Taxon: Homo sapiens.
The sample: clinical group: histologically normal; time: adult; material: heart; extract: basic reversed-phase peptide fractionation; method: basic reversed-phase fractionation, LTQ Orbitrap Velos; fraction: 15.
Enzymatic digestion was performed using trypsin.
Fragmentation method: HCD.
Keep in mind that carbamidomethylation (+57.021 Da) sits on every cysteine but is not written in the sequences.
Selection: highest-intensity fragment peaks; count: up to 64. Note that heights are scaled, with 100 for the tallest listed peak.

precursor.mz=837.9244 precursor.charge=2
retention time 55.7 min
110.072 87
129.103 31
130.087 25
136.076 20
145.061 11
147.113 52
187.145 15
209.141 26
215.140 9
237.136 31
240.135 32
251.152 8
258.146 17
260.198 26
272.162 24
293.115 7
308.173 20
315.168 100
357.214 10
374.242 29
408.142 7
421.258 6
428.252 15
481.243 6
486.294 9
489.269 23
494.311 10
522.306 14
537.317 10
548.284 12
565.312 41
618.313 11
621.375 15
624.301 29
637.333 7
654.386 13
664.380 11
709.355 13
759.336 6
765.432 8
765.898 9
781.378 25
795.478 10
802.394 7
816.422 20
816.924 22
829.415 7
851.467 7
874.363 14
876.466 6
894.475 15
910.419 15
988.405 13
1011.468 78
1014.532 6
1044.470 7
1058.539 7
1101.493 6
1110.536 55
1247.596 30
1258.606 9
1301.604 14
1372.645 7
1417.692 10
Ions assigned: [(147.113, "y1 +K"), (260.198, "y2 +L"), (374.242, "y3 +N"), (489.269, "y4 +D"), (618.313, "y5 +E"), (781.378, "y6 +Y"), (910.419, "y7 +E"), (1011.468, "y8 +T"), (1110.536, "y9 +V"), (1247.596, "y10 +H"), (624.301, "y10^2+"), (1417.692, "y12 +GL"), (709.355, "y12^2+"), (765.898, "y13^2+ +I"), (145.061, "b1 +(+43.01)-T"), (258.146, "b2 +I"), (315.168, "b3 +G"), (428.252, "b4 +L"), (565.312, "b5 +H"), (664.380, "b6 +V"), (765.432, "b7 +T"), (894.475, "b8 +E"), (1301.604, "b11 +YED"), (129.103, "y1-H2O"), (130.087, "y1-NH3"), (357.214, "y3-NH3"), (240.135, "b2-H2O"), (876.466, "b8-H2O"), (537.317, "a5"), (829.415, "precursor-NH3^2+"), (209.141, "HV-CO internal"), (237.136, "HV internal"), (251.152, "LH internal"), (293.115, "EY internal"), (308.173, "GLH internal"), (408.142, "YED internal"), (421.258, "IGLH internal"), (110.072, "immonium H"), (136.076, "immonium Y")]
Proposed peptide: (+43.01)-TIGLHVTEYEDNLK, 0.99
Mods: carbamylation on the N-terminus; Elemental formula: C73H115N19O26; Theoretical neutral mass: 1673.8261 Da; Error: +4.9 ppm; Explained intensity: 78%; Cleavages seen: 13 of 13; From protein: Electron transfer flavoprotein-ubiquinone oxidoreductase, mitochondrial (ETFDH, Q16134); Location: 427-440; Measured neutral mass: 1673.834 Da; Residues whose order the peaks leave open: none